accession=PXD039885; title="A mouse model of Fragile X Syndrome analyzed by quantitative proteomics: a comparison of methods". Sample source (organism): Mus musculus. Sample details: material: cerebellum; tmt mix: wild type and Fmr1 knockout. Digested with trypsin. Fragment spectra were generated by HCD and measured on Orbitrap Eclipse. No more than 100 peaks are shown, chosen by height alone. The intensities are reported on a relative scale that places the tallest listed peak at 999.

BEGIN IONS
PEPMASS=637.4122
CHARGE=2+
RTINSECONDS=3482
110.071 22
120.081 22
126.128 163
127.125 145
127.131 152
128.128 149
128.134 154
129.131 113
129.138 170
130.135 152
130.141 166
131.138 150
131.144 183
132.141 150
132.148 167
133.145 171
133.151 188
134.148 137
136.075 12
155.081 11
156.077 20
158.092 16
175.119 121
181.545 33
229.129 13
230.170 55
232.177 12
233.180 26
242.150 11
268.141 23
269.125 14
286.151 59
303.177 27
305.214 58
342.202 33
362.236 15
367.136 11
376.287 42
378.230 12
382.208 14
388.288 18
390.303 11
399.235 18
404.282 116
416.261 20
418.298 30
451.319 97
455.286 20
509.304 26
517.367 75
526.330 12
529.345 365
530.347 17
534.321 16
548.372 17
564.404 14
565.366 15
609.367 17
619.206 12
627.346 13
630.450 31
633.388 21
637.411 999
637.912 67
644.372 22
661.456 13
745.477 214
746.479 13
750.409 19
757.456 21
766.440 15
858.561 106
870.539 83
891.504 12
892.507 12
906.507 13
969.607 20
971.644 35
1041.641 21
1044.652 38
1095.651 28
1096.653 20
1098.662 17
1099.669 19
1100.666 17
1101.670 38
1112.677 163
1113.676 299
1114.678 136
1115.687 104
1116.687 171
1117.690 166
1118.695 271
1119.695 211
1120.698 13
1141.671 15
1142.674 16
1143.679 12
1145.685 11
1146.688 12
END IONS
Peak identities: 175.119 = y1 +R; 303.177 = y2 +Q; 416.261 = y3 +I; 529.345 = y4 +L; 644.372 = y5 +D; 757.456 = y6 +I; 870.539 = y7 +L; 404.282 = b1 +[TMTpro]-V; 517.367 = b2 +L; 630.450 = b3 +I; 745.477 = b4 +D; 858.561 = b5 +L; 971.644 = b6 +I; 158.092 = y1-NH3; 286.151 = y2-NH3; 399.235 = y3-NH3; 627.346 = y5-NH3; 376.287 = a1; 637.411 = prec^2; 342.202 = internal-LID; 455.286 = internal-LIDL; 305.214 = cleaved tag; 126.128 = tag reporter; 127.125 = tag reporter; 127.131 = tag reporter; 128.128 = tag reporter; 128.134 = tag reporter; 129.131 = tag reporter; 129.138 = tag reporter; 130.135 = tag reporter; 130.141 = tag reporter; 131.138 = tag reporter; 131.144 = tag reporter; 132.141 = tag reporter; 132.148 = tag reporter; 133.145 = tag reporter; 133.151 = tag reporter; 134.148 = tag reporter; 530.347 = y4 iso1; 637.912 = prec^2 iso1; 746.479 = b4 iso1
Proposed sequence: [TMTpro]-VLIDLIQR
Confidence in the match: weak, 50%
Lower-ranked matches: [TMTpro]-VLLDILQR (weak, 50%)
The I/L forms fit the peaks equally well.